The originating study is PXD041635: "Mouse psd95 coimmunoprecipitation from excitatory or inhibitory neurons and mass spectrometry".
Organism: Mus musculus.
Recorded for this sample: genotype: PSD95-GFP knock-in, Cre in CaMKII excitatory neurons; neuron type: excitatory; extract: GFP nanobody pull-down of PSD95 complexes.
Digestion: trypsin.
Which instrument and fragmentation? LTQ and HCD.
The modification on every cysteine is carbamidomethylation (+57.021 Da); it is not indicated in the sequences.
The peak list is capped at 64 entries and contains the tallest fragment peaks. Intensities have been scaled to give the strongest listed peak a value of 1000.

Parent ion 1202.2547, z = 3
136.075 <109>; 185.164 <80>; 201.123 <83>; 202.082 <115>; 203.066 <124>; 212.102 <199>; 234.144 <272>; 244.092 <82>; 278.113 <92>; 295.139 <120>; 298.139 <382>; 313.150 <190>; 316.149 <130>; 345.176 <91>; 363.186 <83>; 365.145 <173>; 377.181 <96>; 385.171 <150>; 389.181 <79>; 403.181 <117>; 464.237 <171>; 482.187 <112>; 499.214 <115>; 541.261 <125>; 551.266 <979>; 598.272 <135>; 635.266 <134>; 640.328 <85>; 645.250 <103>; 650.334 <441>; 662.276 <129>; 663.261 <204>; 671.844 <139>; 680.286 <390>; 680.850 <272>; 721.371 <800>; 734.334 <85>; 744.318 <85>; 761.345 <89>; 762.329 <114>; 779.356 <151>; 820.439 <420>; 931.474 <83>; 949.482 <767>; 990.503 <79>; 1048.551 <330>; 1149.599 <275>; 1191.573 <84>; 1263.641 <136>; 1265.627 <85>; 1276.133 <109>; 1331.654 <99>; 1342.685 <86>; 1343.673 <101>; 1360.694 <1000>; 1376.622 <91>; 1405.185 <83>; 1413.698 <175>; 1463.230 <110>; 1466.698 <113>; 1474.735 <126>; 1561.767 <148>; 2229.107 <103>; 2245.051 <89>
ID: DSLSNYVFQGQHPLTLNESNPNTVEVAVSTESK
Probability correct: 99%
Formula: C155H242N42O57 | Error: +2.6 ppm | Share of listed intensity explained: 90% | Cleavages seen: 21 of 32 | From protein: Glutamate receptor ionotropic, NMDA 2A (Grin2a, P35436) | Residues: 973-1005 | Species: Mus musculus | Precursor neutral mass: 3603.742 Da
Assignments: 136.08 is imm Y, 201.12 is int SL, 202.08 is int SN, 203.07 is b2, 212.10 is int NP, 234.14 is y2, 244.09 is int NE, 278.11 is int NY, 295.14 is int PNT-H2O, 298.14 is b3-H2O, 313.15 is int PNT, 316.15 is b3, 345.18 is y3-H2O, 363.19 is y3, 365.15 is int SNY, 377.18 is int NYV, 385.17 is b4-H2O, 403.18 is b4, 464.24 is y4, 499.21 is b5-H2O, 541.26 is int PNTVE, 551.27 is y5, 640.33 is int PNTVEV, 650.33 is y6, 662.28 is b6-H2O, 663.26 is b6-NH3, 671.84 is y13-H2O^2, 680.29 is b6, 680.85 is y13^2, 721.37 is y7, 761.35 is b7-H2O, 762.33 is b7-NH3, 779.36 is b7, 820.44 is y8, 931.47 is y9-H2O, 949.48 is y9, 1048.55 is y10, 1149.60 is y11, 1263.64 is y12, 1276.13 is y24^2, 1331.65 is y25-NH3^2, 1342.69 is y13-H2O, 1343.67 is y13-NH3, 1360.69 is y13, 1376.62 is b12, 1405.19 is y26-NH3^2, 1413.70 is y26^2, 1463.23 is y27^2, 1474.74 is y14, 1561.77 is y15, 2229.11 is y21, 2245.05 is b20